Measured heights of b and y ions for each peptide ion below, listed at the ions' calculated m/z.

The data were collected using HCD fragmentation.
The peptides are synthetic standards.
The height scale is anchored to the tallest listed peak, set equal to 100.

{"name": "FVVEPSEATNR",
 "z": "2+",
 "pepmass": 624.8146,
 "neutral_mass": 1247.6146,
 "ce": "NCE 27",
 "peakList": [[175.119, 2, "y1"], [247.144, 41, "b2"], [346.213, 15, "b3"], [387.691, 26, "y7^2+"], [390.210, 2, "y3"], [452.212, 1, "y8^2+"], [461.247, 6, "y4"], [475.255, 7, "b4"], [501.746, 1, "y9^2+"], [590.289, 2, "y5"], [677.321, 4, "y6"], [774.374, 100, "y7"], [903.417, 32, "y8"], [1002.485, 47, "y9"], [1101.553, 1, "y10"]]}

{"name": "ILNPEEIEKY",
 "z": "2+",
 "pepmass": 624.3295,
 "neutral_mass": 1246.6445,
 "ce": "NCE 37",
 "peakList": [[182.081, 15, "y1"], [227.175, 100, "b2"], [310.176, 49, "y2"], [341.218, 15, "b3"], [438.271, 1, "b4"], [439.219, 21, "y3"], [454.224, 25, "y7^2+"], [552.303, 13, "y4"], [681.345, 12, "y5"], [696.356, 3, "b6"], [810.388, 7, "y6"], [907.441, 37, "y7"], [1021.484, 12, "y8"], [1134.568, 4, "y9"]]}

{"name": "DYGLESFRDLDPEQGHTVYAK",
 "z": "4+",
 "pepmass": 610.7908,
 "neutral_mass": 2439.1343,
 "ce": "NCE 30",
 "peakList": [[147.113, 20, "y1"], [218.150, 6, "y2"], [279.098, 25, "b2"], [336.119, 21, "b3"], [359.698, 4, "y6^2+"], [381.213, 8, "y3"], [388.208, 5, "y7^2+"], [452.238, 5, "y8^2+"], [480.282, 20, "y4"], [565.285, 89, "y10^2+"], [581.329, 10, "y5"], [592.629, 4, "y15^3+"], [621.639, 8, "y16^3+"], [664.653, 26, "y17^3+"], [679.341, 5, "y12^2+"], [702.348, 24, "y18^3+"], [721.355, 100, "y19^3+"], [775.410, 16, "y7"], [903.468, 10, "y8"], [931.955, 7, "y16^2+"], [996.477, 9, "y17^2+"], [1129.564, 6, "y10"]]}

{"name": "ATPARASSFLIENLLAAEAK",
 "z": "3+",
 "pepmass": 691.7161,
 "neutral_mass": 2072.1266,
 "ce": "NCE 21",
 "peakList": [[147.113, 7, "y1"], [173.092, 28, "b2"], [218.150, 20, "y2"], [347.193, 22, "y3"], [415.243, 5, "y8^2+"], [418.230, 38, "y4"], [445.230, 12, "b9^2+"], [479.764, 13, "y9^2+"], [489.267, 62, "y5"], [497.283, 2, "b5"], [501.772, 70, "b10^2+"], [536.306, 29, "y10^2+"], [558.314, 47, "b11^2+"], [568.320, 2, "b6"], [592.848, 8, "y11^2+"], [602.351, 100, "y6"], [622.835, 39, "b12^2+"], [655.352, 5, "b7"], [666.382, 4, "y12^2+"], [679.857, 52, "b13^2+"], [715.435, 25, "y7"], [736.399, 79, "b14^2+"], [792.941, 16, "b15^2+"], [828.459, 16, "b16^2+"], [829.478, 62, "y8"], [863.978, 8, "b17^2+"], [889.453, 25, "b9"], [928.499, 6, "b18^2+"], [951.028, 70, "y18^2+"], [958.520, 78, "y9"], [964.018, 3, "b19^2+"], [1002.537, 57, "b10"], [1071.604, 29, "y10"], [1115.621, 15, "b11"], [1184.688, 4, "y11"], [1244.663, 4, "b12"], [1358.706, 3, "b13"]]}

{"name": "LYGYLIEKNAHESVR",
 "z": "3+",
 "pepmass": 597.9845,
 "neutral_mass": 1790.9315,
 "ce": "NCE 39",
 "peakList": [[175.119, 100, "y1"], [277.155, 13, "b2"], [334.176, 33, "b3"], [470.752, 8, "y8^2+"], [490.262, 17, "y4"], [497.239, 12, "b4"], [535.273, 9, "y9^2+"], [591.815, 10, "y10^2+"], [627.321, 13, "y5"], [698.358, 19, "y6"], [758.399, 18, "y13^2+"], [812.401, 41, "y7"], [940.496, 23, "y8"], [1069.538, 35, "y9"], [1182.623, 19, "y10"]]}

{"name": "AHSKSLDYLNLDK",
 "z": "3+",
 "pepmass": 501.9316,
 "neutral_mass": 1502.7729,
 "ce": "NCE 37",
 "peakList": [[147.113, 55, "y1"], [209.103, 100, "b2"], [256.135, 3, "b5^2+"], [262.140, 65, "y2"], [296.135, 17, "b3"], [370.190, 7, "b7^2+"], [375.224, 43, "y3"], [424.230, 6, "b4"], [451.722, 10, "b8^2+"], [489.267, 58, "y4"], [508.264, 4, "b9^2+"], [511.262, 11, "b5"], [565.285, 5, "b10^2+"], [602.351, 38, "y5"], [624.346, 7, "b6"], [648.346, 3, "y11^2+"], [739.373, 15, "b7"], [765.414, 26, "y6"], [880.441, 21, "y7"], [902.437, 14, "b8"], [993.525, 5, "y8"], [1080.557, 11, "y9"]]}

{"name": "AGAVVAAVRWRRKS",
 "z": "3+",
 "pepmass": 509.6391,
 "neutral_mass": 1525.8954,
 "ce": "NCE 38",
 "peakList": [[106.050, 17, "y1"], [129.066, 32, "b2"], [200.103, 51, "b3"], [234.145, 9, "y2"], [299.171, 16, "b4"], [390.246, 8, "y3"], [398.240, 3, "b5"], [398.245, 3, "b9^2+"], [494.302, 2, "y7^2+"], [529.820, 8, "y8^2+"], [565.339, 50, "y9^2+"], [614.873, 100, "y10^2+"], [639.382, 5, "b8"], [647.386, 7, "b12^2+"], [664.407, 40, "y11^2+"], [699.926, 23, "y12^2+"], [728.436, 51, "y13^2+"]]}

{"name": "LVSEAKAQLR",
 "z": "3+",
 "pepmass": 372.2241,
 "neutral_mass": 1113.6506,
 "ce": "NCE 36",
 "peakList": [[175.119, 25, "y1"], [213.160, 4, "b2"], [288.203, 9, "y2"], [300.192, 1, "b3"], [308.200, 10, "y5^2+"], [343.719, 9, "y6^2+"], [416.262, 18, "y3"], [451.756, 8, "y8^2+"], [487.299, 100, "y4"], [615.394, 40, "y5"], [686.431, 55, "y6"], [815.473, 8, "y7"], [902.505, 8, "y8"]]}